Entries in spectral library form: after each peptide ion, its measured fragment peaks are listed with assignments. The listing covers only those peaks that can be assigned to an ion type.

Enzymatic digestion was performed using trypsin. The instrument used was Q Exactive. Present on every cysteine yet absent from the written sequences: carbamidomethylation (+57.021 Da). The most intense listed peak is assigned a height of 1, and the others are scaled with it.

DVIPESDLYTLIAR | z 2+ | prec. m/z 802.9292
[
136.0750: 0.07 immonium Y,
175.1185: 0.07 y_1+,
187.1076: 0.49 a_2+,
199.1073: 0.25 internal-PE-CO,
215.1023: 0.35 b_2+,
215.1392: 0.08 internal-TL,
227.1016: 0.15 internal-PE,
246.1557: 0.03 y_2+,
359.2431: 0.03 y_3+,
429.1600: 0.09 internal-PESD,
573.3677: 0.09 y_5+,
630.3254: 0.04 y_11-H2O++,
736.4304: 0.07 y_6+,
849.5200: 0.26 y_7+,
1051.5720: 0.26 y_9+,
1162.6072: 0.06 y_10-H2O+,
1180.6024: 0.14 y_10+,
1277.6672: 1.00 y_11+
]
ID confidence: 0.99

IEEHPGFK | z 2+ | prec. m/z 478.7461
[
84.0450: 0.07 immonium E-H2O,
84.0814: 0.35 immonium K-NH3,
86.0970: 1.00 immonium L/I,
101.1076: 0.04 immonium K,
102.0554: 0.07 immonium E,
110.0716: 0.27 immonium H,
120.0810: 0.05 immonium F,
129.1026: 0.43 y_1-H2O+,
130.0865: 0.20 y_1-NH3+,
147.1131: 0.35 y_1+,
215.1392: 0.19 a_2+,
243.1340: 0.10 b_2+,
294.1804: 0.04 y_2+,
302.1500: 0.05 internal-PGF,
351.2026: 0.04 y_3+,
378.1414: 0.07 internal-EEH-H2O,
396.1515: 0.05 internal-EEH,
413.2004: 0.02 y_7-H2O++,
430.2453: 0.04 y_4-H2O+,
448.2562: 0.74 y_4+,
585.3157: 0.05 y_5+,
696.3467: 0.02 y_6-H2O+,
714.3594: 0.12 y_6+,
825.3895: 0.04 y_7-H2O+,
843.4026: 0.26 y_7+
]
ID confidence: 0.99

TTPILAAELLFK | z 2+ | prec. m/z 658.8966
[
115.0869: 0.03 internal-AA-CO,
120.0815: 0.25 immonium F,
129.1025: 0.13 y_1-H2O+,
130.0865: 0.41 y_1-NH3+,
143.0819: 0.05 internal-AA,
147.1134: 0.17 y_1+,
175.1081: 0.18 a_2+,
183.1496: 1.00 internal-PI-CO,
199.1804: 0.02 internal-IL-CO,
201.0883: 0.03 internal-AE,
203.1025: 0.12 b_2+,
211.1445: 0.40 internal-PI,
227.1753: 0.04 internal-IL,
272.1237: 0.16 internal-AAE,
294.1816: 0.16 y_2+,
314.1713: 0.06 internal-AEL,
324.2288: 0.10 internal-PIL,
385.2083: 0.16 internal-LAAE,
407.2651: 0.13 y_3+,
520.3485: 0.07 y_4+,
595.3459: 0.06 internal-PILAAE,
649.3903: 0.06 y_5+,
720.4254: 0.08 y_6+,
791.4673: 0.24 y_7+,
904.5490: 0.45 y_8+,
1114.6952: 0.07 y_10+
]
ID confidence: 0.99

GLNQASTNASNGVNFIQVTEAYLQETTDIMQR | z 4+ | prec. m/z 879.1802
[
242.1501: 0.11 internal-IQ,
243.1092: 0.10 internal-NQ,
258.1083: 0.04 internal-QE,
260.1079: 0.02 internal-MQ,
262.1191: 0.04 internal-NF,
277.1550: 0.02 internal-YL,
285.1559: 0.04 b_3+,
302.1353: 0.10 internal-TEA,
311.1715: 0.06 internal-QVT-H2O,
318.1285: 0.02 internal-TTD,
329.1824: 0.03 internal-QVT,
375.2035: 0.06 internal-NFI,
385.2214: 0.07 a_4+,
389.2202: 0.02 internal-FIQ,
413.2143: 0.04 b_4+,
434.2180: 0.28 y_3+,
465.1997: 0.02 internal-TEAY,
467.2260: 0.08 b_5-NH3+,
484.2529: 0.10 b_5+,
547.3032: 0.46 y_4+,
571.2820: 0.02 b_6+,
662.3311: 0.30 y_5+,
763.3785: 0.43 y_6+,
786.3750: 0.02 b_8+,
839.3989: 0.03 b_9-H2O+,
847.3961: 0.02 y_7-NH3+,
857.4095: 0.04 b_9+,
864.4246: 0.76 y_7+,
975.4537: 0.16 y_8-H2O+,
993.4676: 0.72 y_8+,
1098.4812: 0.03 b_12-NH3+,
1103.5125: 0.16 y_9-H2O+,
1104.5000: 0.27 y_9-NH3+,
1115.5062: 0.11 b_12+,
1121.5249: 1.00 y_9+,
1197.5554: 0.04 b_13-NH3+,
1216.5964: 0.04 y_10-H2O+,
1234.6177: 0.37 y_10+,
1328.6118: 0.04 b_14+,
1397.6721: 0.18 y_11+,
1468.7156: 0.08 y_12+,
1475.6785: 0.09 b_15+,
1698.8032: 0.28 y_14+,
1797.8701: 0.04 y_15+
]
ID confidence: 0.99

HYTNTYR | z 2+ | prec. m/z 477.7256
[
74.0607: 0.01 immonium T,
110.0719: 1.00 immonium H,
136.0760: 0.09 immonium Y,
158.0926: 0.02 y_1-NH3+,
175.1193: 0.11 y_1+,
216.0979: 0.02 internal-TN,
237.1238: 0.03 internal-YT-CO,
265.1195: 0.01 internal-YT,
273.1349: 0.38 a_2+,
301.1301: 0.24 b_2+,
321.1565: 0.04 y_2-NH3+,
338.1826: 0.02 y_2+,
422.2033: 0.02 y_3-NH3+,
439.2321: 0.01 y_3+,
553.2761: 0.08 y_4+,
636.3119: 0.05 y_5-H2O+,
637.2964: 0.02 y_5-NH3+,
654.3215: 0.64 y_5+,
799.3748: 0.06 y_6-H2O+,
817.3833: 0.65 y_6+
]
ID confidence: 0.99

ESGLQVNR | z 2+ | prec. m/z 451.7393
[
72.0816: 0.05 immonium V,
84.0449: 0.06 immonium E-H2O,
86.0972: 1.00 immonium L/I,
101.0717: 0.05 immonium Q,
102.0553: 0.13 a_1+,
112.0870: 0.02 immonium R-NH3,
143.1179: 0.07 internal-GL-CO,
171.1129: 0.02 internal-GL,
175.1192: 0.24 y_1+,
189.0868: 0.04 a_2+,
199.0715: 0.05 b_2-H2O+,
242.1506: 0.02 internal-LQ,
256.0930: 0.02 b_3-H2O+,
272.1353: 0.05 y_2-NH3+,
274.1032: 0.02 b_3+,
289.1618: 0.10 y_2+,
369.1772: 0.02 b_4-H2O+,
371.2049: 0.02 y_3-NH3+,
388.2303: 0.22 y_3+,
498.2782: 0.03 y_4-H2O+,
499.2618: 0.13 y_4-NH3+,
516.2896: 0.34 y_4+,
629.3735: 0.03 y_5+,
686.3961: 0.13 y_6+,
773.4230: 0.03 y_7+
]
ID confidence: 0.99